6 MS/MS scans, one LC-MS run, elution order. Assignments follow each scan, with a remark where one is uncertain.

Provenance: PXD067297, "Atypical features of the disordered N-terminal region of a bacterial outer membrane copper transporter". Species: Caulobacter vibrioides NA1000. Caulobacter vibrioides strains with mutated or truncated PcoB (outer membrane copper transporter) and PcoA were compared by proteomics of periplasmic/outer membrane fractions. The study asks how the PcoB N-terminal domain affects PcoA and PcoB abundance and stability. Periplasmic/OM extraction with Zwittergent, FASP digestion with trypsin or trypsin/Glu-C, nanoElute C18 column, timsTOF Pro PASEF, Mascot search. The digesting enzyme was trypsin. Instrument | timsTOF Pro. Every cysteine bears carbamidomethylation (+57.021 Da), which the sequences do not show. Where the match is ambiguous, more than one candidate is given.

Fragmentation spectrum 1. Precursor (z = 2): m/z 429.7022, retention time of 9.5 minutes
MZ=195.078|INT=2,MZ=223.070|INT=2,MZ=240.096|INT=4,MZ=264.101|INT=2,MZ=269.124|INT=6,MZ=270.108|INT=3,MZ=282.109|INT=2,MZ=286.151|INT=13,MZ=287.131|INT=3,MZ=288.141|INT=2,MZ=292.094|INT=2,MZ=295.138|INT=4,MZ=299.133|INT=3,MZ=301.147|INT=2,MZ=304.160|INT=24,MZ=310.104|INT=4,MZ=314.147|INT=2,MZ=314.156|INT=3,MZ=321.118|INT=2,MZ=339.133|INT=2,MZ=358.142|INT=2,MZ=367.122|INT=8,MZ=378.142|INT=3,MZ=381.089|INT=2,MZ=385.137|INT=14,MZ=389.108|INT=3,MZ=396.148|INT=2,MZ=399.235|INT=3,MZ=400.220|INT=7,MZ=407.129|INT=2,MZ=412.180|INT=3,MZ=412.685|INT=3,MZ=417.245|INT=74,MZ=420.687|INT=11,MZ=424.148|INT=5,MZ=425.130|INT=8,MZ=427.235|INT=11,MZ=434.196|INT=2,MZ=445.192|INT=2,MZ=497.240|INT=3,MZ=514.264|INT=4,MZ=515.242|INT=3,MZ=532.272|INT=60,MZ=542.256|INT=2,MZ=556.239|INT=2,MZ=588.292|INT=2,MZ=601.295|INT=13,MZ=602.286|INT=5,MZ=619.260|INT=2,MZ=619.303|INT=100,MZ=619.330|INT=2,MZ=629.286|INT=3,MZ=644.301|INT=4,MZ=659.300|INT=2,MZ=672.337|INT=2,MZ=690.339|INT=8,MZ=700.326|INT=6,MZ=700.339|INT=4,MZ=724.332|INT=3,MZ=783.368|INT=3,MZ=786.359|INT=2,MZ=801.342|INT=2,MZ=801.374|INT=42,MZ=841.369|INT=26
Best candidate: GQ(-nh3)ASDIER 0.75
Assigned peaks:
m/z 619.303: y5
m/z 417.245: y3
m/z 532.272: y4
m/z 801.374: y7
m/z 304.160: y2
m/z 385.137: Q(-nh3)ASD internal
m/z 286.151: y2-H2O
m/z 601.295: y5-H2O
m/z 690.339: y6
m/z 425.130: b5-NH3
m/z 400.220: y3-NH3
m/z 424.148: b5-H2O
m/z 240.096: b3
m/z 514.264: y4-H2O
m/z 310.104: b4-NH3
m/z 783.368: y7-H2O
m/z 399.235: y3-H2O
m/z 270.108: Q(-nh3)AS internal
m/z 287.131: y2-NH3
m/z 515.242: y4-NH3
m/z 445.192: SDIE internal
m/z 301.147: y5-H2O++
m/z 672.337: y6-H2O
m/z 223.070: b3-NH3

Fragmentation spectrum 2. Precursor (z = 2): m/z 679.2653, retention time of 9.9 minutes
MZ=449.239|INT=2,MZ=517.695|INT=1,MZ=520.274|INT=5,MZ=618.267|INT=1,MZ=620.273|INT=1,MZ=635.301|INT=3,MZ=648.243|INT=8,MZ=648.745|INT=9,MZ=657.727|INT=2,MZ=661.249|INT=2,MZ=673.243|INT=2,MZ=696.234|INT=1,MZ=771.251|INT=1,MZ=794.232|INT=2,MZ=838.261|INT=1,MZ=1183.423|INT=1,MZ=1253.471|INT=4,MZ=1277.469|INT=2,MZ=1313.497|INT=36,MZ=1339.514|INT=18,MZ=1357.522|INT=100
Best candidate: AAYTYDDAHHR with a calcium ion in place of two protons (+37.947 Da) (unlocalised) 0.40
Assigned peaks:
m/z 1357.522: p
m/z 520.274: y4
m/z 635.301: y5
m/z 449.239: y3
m/z 838.261: b7
m/z 618.267: y5-NH3
m/z 1183.423: b10
m/z 517.695: y8-H2O++
m/z 771.251: y6-NH3

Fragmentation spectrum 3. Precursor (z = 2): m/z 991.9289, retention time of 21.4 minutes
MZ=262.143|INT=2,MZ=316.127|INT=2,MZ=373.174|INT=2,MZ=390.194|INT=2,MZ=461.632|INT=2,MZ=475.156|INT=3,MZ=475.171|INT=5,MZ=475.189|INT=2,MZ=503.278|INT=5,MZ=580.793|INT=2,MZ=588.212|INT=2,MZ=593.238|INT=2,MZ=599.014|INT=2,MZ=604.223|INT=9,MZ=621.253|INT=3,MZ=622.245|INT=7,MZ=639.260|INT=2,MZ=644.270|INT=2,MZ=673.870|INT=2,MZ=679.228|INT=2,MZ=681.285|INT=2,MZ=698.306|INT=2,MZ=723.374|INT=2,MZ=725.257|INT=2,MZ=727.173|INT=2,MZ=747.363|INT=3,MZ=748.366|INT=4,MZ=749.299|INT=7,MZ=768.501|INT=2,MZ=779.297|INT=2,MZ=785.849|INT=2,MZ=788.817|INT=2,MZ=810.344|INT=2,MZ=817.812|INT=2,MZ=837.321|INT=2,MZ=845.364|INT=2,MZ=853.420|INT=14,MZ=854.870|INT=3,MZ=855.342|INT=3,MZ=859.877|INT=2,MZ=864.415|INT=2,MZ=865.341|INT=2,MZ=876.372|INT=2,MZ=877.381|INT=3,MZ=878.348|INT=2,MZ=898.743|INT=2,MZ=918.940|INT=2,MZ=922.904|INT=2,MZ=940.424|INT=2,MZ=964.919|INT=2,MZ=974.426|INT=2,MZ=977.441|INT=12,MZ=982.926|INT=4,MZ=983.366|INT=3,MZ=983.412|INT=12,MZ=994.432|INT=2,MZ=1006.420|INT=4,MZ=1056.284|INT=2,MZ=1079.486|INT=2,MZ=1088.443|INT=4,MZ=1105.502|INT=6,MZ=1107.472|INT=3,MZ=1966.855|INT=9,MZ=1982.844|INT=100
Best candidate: FQ(deam)SEEQQQTEDELQDK 0.50; alternatively FQSEEQQ(deam)QTEDELQDK 0.30; alternatively FQSEEQ(deam)QQTEDELQDK 0.10; alternatively FQSEEQQQTEDELQDK as its M+1 isotope 0.05
Assigned peaks (first sequence):
m/z 1982.844: p
m/z 977.441: y8
m/z 983.412: p-NH3++
m/z 604.223: b5-H2O
m/z 622.245: b5
m/z 1105.502: y9
m/z 475.171: Q(deam)SEE internal
m/z 503.278: y4
m/z 982.926: p-H2O++
m/z 1006.420: b8
m/z 1107.472: b9
m/z 747.363: y6
m/z 878.348: b7
m/z 810.344: y13++
m/z 262.143: y2
m/z 373.174: y3-NH3
m/z 390.194: y3
m/z 845.364: y14-NH3++
m/z 475.189: b4-H2O

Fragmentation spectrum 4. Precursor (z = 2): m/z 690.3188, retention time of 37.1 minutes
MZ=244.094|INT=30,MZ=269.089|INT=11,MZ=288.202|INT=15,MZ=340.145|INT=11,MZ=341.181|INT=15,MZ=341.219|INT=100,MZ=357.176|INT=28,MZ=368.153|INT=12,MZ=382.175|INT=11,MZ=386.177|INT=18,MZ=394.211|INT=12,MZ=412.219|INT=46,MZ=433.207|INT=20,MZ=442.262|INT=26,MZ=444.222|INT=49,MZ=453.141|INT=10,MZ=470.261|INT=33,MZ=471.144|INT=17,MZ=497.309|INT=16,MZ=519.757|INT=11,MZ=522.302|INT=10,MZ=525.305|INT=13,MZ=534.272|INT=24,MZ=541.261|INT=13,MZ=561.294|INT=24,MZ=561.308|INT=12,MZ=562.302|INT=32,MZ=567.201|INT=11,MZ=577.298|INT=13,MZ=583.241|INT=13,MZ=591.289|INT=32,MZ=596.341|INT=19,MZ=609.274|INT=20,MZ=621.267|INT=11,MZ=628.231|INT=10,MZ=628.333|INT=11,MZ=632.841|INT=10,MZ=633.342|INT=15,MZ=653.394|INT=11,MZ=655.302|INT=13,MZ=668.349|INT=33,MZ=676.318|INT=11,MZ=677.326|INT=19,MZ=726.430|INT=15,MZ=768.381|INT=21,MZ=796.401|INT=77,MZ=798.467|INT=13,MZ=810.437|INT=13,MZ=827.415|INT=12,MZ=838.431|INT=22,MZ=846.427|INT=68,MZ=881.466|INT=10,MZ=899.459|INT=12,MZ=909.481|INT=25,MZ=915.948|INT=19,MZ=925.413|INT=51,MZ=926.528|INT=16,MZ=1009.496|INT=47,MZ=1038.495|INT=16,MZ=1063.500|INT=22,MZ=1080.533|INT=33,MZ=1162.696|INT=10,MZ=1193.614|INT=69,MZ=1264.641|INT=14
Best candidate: N(-nh3)GNSDIYVMDLR 0.20; alternatively NGN(-nh3)SDIYVMDLR 0.20
Assigned peaks (first sequence):
m/z 796.401: y6
m/z 909.481: y7
m/z 534.272: y4
m/z 471.144: b5
m/z 633.342: y5
m/z 288.202: y2
m/z 269.089: b3
m/z 567.201: b6-NH3
m/z 453.141: b5-H2O

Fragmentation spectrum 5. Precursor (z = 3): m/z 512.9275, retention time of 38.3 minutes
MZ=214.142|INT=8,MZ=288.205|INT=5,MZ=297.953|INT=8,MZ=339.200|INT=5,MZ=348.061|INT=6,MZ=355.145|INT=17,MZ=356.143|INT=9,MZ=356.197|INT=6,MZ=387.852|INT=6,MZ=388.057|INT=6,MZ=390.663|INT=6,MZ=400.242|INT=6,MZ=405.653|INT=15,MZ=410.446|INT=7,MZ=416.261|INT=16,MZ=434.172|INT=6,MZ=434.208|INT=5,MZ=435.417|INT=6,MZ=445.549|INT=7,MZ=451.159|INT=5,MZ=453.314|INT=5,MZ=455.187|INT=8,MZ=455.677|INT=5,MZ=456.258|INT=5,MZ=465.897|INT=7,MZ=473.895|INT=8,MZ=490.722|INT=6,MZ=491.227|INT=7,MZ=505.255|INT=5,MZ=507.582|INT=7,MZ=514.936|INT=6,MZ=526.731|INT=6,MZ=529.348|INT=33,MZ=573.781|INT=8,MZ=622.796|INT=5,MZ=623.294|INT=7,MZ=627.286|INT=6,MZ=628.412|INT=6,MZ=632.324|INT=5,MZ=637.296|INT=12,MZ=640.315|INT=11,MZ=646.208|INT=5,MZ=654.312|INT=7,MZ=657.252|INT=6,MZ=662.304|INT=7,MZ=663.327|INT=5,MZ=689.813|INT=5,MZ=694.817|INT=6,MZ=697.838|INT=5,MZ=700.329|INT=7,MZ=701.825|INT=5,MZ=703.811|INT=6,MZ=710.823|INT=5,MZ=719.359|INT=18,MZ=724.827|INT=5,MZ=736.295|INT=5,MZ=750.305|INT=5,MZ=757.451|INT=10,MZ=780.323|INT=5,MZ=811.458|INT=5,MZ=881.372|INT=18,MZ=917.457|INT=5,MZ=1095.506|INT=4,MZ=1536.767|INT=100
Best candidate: VNQLTDAEVLQIR and a calcium ion in place of two protons (+37.947 Da), position not fixed by the fragments 0.90
Assigned peaks:
m/z 1536.767: p
m/z 529.348: y4
m/z 719.359: y12++
m/z 416.261: y3
m/z 757.451: y6
m/z 628.412: y5
m/z 780.323: b7
m/z 288.205: y2
m/z 811.458: y7-NH3

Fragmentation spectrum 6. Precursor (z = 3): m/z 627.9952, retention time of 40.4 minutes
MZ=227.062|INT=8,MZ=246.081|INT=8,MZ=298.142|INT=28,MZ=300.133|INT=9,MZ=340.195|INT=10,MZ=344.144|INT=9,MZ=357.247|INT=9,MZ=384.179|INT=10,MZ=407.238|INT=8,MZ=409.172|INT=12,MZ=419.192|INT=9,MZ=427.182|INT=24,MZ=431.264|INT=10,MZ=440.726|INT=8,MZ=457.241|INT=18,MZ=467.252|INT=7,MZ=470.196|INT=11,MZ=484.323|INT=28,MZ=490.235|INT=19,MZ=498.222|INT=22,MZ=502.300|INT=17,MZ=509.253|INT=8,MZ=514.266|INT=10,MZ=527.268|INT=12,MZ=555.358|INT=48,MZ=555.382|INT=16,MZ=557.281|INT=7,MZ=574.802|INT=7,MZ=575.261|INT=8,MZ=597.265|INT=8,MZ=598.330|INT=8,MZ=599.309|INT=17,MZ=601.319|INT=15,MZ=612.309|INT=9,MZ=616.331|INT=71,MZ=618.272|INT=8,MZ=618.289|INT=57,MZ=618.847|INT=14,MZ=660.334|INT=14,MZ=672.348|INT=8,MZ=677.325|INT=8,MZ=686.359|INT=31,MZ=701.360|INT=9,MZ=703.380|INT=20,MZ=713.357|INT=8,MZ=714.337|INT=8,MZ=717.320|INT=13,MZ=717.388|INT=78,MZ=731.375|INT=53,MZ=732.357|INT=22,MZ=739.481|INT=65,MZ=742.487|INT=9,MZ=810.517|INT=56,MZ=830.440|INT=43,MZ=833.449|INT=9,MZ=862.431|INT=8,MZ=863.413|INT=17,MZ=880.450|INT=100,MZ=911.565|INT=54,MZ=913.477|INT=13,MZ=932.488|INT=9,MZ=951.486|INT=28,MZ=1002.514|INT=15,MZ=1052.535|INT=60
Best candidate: AYT(-h2o)TAQLVTAYTNANLGK 0.70; alternatively AYTT(-h2o)AQLVTAYTNANLGK 0.10
Assigned peaks (first sequence):
m/z 880.450: y8
m/z 717.388: y7
m/z 616.331: y6
m/z 1052.535: y10
m/z 618.289: b6
m/z 731.375: b7
m/z 830.440: b8
m/z 951.486: y9
m/z 703.380: a7
m/z 490.235: b5
m/z 863.413: y8-NH3
m/z 502.300: y5
m/z 599.309: y6-NH3
m/z 1002.514: b10
m/z 913.477: b9-H2O
m/z 431.264: y4
m/z 300.133: b3-H2O
m/z 419.192: b4
m/z 862.431: y8-H2O
m/z 713.357: b7-H2O
m/z 440.726: y8++
m/z 714.337: b7-NH3
m/z 467.252: y9-H2O++